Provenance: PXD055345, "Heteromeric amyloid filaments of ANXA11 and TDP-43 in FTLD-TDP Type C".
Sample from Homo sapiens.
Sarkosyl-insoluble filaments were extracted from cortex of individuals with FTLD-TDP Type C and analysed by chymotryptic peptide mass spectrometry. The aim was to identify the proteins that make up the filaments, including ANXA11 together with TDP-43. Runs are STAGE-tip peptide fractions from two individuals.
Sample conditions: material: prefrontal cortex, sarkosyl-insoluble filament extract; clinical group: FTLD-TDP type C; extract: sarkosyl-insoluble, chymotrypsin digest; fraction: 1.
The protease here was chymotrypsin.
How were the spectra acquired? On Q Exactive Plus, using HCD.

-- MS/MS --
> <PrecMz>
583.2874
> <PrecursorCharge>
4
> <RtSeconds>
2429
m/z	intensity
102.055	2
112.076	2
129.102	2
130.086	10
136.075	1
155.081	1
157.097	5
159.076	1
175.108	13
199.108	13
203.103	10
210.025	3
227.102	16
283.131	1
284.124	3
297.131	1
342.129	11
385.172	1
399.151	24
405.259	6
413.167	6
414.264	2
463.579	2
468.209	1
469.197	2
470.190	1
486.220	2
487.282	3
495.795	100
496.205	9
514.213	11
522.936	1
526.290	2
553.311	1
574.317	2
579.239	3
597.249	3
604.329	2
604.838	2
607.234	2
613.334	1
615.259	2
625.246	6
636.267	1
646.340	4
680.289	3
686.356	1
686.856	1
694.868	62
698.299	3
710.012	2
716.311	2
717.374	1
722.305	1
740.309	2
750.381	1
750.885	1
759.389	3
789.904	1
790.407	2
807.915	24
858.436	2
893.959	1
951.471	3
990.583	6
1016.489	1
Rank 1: TTPEDATPEPGEDPRVTRAKY
ID confidence: 99%
Runners-up: none
Molecular formula: C99H156N28O37
Calculated mass: 2329.1186 Da
Cleavages seen: 10 of 20
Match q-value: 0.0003
Protein: Guanine nucleotide-binding protein G(s) subunit alpha isoforms short (GNAS, P63092)
Location: 319-339
Ions assigned: 990.58: y8 | 495.80: y8²⁺ | 553.31: y9²⁺ | 646.34: y11²⁺ | 694.87: y12²⁺ | 463.58: y12³⁺ | 759.39: y13²⁺ | 807.92: y14²⁺ | 858.44: y15²⁺ | 893.96: y16²⁺ | 951.47: y17²⁺ | 710.01: y19³⁺ | 203.10: b2 | 615.26: b6 | 716.31: b7 | 487.28: y8-NH3²⁺ | 686.36: y12-NH3²⁺ | 750.38: y13-H2O²⁺ | 597.25: b6-H2O | 698.30: b7-H2O | 175.11: a2 | 155.08: internal PG | 199.11: internal TP | 227.10: internal PE | 284.12: internal EPG | 342.13: internal PED | 385.17: internal DATP | 399.15: internal PGED | 413.17: internal PEDA | 496.21: internal PGEDP | 514.21: internal PEDAT | 625.25: internal PEPGED | 102.06: imm E | 136.08: imm Y | 686.86: y12-NH3²⁺ isotope | 750.89: y13-H2O²⁺ isotope